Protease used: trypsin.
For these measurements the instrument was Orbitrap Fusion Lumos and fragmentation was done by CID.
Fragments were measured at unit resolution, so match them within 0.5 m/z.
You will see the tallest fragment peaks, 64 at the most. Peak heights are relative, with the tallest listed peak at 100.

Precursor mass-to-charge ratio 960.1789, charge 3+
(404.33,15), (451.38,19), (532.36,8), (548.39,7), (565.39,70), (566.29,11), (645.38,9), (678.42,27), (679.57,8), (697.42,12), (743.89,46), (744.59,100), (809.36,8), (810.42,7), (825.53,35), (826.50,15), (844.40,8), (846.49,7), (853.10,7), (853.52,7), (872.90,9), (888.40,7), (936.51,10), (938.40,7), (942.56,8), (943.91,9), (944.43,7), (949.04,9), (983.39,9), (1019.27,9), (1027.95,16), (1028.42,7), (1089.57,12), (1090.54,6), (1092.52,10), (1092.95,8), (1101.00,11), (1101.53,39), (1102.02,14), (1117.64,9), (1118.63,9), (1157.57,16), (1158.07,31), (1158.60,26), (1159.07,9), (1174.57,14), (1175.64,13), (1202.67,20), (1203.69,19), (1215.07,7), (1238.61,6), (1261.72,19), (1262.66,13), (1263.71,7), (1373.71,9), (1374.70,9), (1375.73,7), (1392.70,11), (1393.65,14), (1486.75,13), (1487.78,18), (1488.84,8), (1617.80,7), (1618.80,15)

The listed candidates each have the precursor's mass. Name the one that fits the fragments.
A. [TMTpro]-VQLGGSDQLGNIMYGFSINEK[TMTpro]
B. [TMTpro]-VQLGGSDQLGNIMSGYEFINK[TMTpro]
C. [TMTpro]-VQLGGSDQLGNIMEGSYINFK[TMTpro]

B, which is [TMTpro]-VQLGGSDQLGNIMSGYEFINK[TMTpro]. Counting the matched b and y ions gives 16 for A, 19 for B and 17 for C.

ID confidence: 99%
Fragment assignments:
404.33  b1
451.38  y1
532.36  b2
548.39  y2-17
565.39  y2
566.29  y2 M+1
645.38  b3
678.42  y3
679.57  y3 M+1
743.89  b12(2+)
809.36  b13(2+)
825.53  y4
826.50  y4 M+1
846.49  b6
853.10  b14(2+)
936.51  y5-18
944.43  b7-17
1027.95  b17(2+)
1089.57  b8
1090.54  b8 M+1
1101.53  b18(2+)
1117.64  y6
1158.07  b19(2+)
1174.57  y7 or y19(2+)
1202.67  b9
1203.69  b9 M+1
1215.07  b20(2+)
1238.61  y20(2+)
1261.72  y8
1262.66  y8 M+1
1373.71  b11
1374.70  y9-18
1392.70  y9
1486.75  b12
1487.78  y10-18
1488.84  y10-18 M+1
1617.80  b13